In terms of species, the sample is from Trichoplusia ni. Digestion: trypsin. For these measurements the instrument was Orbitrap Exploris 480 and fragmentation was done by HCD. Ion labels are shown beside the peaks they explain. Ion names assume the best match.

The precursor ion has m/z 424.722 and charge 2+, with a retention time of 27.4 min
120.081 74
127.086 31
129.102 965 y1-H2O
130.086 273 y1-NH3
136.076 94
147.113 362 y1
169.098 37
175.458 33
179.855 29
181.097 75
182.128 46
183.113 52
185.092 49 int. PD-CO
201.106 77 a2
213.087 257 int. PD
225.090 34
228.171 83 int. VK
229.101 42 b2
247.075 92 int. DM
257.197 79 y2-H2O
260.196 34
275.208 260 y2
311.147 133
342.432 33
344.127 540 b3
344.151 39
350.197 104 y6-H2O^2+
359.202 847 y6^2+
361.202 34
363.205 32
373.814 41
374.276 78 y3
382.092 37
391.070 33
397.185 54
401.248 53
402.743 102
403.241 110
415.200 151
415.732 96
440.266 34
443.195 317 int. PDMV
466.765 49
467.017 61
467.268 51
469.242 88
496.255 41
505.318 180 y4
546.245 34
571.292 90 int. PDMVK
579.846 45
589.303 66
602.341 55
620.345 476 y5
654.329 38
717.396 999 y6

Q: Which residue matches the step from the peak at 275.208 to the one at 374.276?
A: They sit 99.068 apart, and that matches valine (V) (residue mass 99.068).

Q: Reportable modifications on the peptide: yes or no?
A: None to report.

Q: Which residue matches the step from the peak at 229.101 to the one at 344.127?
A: A gap of 115.026 fits aspartate (D), residue mass 115.027.

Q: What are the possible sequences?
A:
1. MPDMVKK, firm

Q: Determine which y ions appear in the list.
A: y1, y2, y3, y4, y5 and y6.

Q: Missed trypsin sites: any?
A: 1 missed: after K6.